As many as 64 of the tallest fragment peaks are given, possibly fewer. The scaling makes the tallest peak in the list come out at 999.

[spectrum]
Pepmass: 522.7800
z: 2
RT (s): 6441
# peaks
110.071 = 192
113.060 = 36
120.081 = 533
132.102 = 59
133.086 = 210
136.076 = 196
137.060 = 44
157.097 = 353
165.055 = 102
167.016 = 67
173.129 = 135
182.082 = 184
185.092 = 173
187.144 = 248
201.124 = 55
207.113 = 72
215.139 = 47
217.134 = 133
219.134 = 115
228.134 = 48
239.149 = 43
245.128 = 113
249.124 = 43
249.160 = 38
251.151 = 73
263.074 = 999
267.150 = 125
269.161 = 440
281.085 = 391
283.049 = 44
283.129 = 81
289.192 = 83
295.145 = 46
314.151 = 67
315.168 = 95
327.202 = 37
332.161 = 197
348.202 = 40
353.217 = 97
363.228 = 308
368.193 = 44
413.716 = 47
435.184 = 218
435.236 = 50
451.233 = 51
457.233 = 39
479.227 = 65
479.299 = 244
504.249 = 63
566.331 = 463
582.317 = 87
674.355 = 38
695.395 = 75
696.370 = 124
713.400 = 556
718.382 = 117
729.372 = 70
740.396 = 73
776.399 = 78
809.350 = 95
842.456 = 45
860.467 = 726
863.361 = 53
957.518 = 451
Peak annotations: 860.467 y7 | 713.400 y6 | 120.081 Imm-F | 566.331 y5 | 957.518 y8 | 269.161 y2 | 157.097 a2 | 479.299 y4 | 332.161 b3 | 110.071 Imm-H | 185.092 b2 | 217.134 internal-PF-CO | 267.150 internal-FF-CO | 245.128 internal-PF | 776.399 b7 | 251.151 y2-H2O | 314.151 b3-H2O | 479.227 b4 | 132.102 y1 | 451.233 a4 | 435.236 internal-SPIH | 295.145 internal-FF | 842.456 y7-H2O | 348.202 internal-PIH | 457.233 b8++
Peptide candidates:
1. SPFFSPIHL	99%
Modified residues: none
Molecular formula: C52H73N11O12
Share of listed intensity explained: 52%
Cleavages seen: 7 of 8
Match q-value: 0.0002
Stretches of unproven order: P6-I7

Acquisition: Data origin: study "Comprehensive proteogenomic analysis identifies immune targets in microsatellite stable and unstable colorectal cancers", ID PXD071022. Sample species: Homo sapiens. The peptides under study were measured in the absence of a protease digestion step. Measurements were performed with Orbitrap Ascend as the instrument.